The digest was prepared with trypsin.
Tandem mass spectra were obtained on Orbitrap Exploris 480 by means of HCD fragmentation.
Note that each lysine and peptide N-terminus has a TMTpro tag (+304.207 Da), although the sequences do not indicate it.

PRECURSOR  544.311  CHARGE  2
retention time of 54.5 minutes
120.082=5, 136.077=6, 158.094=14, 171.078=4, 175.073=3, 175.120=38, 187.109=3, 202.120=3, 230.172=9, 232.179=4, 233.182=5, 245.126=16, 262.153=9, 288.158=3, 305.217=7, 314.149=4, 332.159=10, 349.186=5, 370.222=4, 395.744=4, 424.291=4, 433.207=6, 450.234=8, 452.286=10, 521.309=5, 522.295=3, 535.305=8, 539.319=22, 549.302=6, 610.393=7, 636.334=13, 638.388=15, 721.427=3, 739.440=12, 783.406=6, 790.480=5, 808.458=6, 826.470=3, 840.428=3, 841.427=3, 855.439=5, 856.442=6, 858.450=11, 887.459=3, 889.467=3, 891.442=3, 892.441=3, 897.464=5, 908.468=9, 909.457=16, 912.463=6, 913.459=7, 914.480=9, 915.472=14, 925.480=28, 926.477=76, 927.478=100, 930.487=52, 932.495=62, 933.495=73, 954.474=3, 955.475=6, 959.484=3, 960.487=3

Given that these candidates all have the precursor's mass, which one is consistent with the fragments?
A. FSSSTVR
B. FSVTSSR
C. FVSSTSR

Which one? B, FSVTSSR. Matched ions (b and y): 5 for A, 11 for B and 7 for C.

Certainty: 99%
Fragment matches: 120.08: immonium F | 158.09: y1-NH3 | 175.12: y1 | 245.13: y2-NH3 | 262.15: y2 | 288.16: int SVT | 305.22: whole tag | 332.16: y3-NH3 | 349.19: y3 | 424.29: a1 | 433.21: y4-NH3 | 450.23: y4 | 452.29: b1 | 521.31: b2-H2O | 535.31: precursor-H2O^2 | 539.32: b2 | 549.30: y5 | 610.39: a3 | 636.33: y6 | 638.39: b3 | 721.43: b4-H2O | 739.44: b4 | 808.46: b5-H2O | 826.47: b5